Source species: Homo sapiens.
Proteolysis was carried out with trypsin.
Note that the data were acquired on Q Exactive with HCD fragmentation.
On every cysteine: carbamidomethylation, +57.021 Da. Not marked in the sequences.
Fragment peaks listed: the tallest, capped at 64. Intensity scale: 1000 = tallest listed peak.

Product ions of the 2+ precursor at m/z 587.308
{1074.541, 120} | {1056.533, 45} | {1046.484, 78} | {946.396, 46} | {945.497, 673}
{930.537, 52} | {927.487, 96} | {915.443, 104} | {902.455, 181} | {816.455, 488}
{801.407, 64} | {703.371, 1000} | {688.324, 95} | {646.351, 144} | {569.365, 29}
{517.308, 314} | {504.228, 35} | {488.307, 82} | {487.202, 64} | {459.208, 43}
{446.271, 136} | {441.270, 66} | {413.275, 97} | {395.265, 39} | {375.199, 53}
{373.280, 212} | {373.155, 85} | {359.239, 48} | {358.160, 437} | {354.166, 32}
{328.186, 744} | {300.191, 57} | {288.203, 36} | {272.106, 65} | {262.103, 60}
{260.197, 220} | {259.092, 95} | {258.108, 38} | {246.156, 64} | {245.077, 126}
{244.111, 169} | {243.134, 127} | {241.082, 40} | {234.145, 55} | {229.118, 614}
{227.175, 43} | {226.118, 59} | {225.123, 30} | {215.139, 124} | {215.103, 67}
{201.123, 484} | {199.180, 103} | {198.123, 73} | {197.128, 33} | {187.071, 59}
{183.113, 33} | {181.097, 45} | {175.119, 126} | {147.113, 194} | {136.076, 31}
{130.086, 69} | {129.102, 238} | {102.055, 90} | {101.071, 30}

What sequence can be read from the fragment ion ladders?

At charge 2+, a precursor m/z of 587.308 gives a neutral mass of 1172.601 Da.

y series, C-terminal residue first, counted from water plus a proton (19.018):
y1 175.119: +156.101 = R
y2 288.203: +113.084 = L/I
y3 359.239: +71.036 = A
y4 446.271: +87.032 = S
y5 517.308: +71.037 = A
y6 646.351: +129.043 = E
y7 703.371: +57.020 = G
y8 816.455: +113.084 = L/I
y9 945.497: +129.042 = E
y10 1074.541: +129.044 = E
Final y -> MH+: 99.07 = V

b ions read from the N-terminal end; the starting point is a proton (1.007):
b2 229.118: +228.111 = a gap that could be D + L/I, or E + V, or M + P
b3 358.160: +129.042 = E

Matched to VEELGEASALR, 1172.604 Da calc. The ladders do not distinguish L from I.

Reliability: very strong
Labelled peaks: y1 (175.119); y2 (288.203); y3 (359.239); y4 (446.271); y5 (517.308); y6 (646.351); y7 (703.371); y8 (816.455); y9 (945.497); y10 (1074.541); b2 (229.118); b3 (358.160); y9-H2O (927.487); y10-H2O (1056.533); a2 (201.123); internal GE (187.071); internal EL-CO (215.139); internal EL-H2O (225.123); internal EE-H2O (241.082); internal EL (243.134); internal GEA (258.108); internal EE (259.092); imm. E (102.055)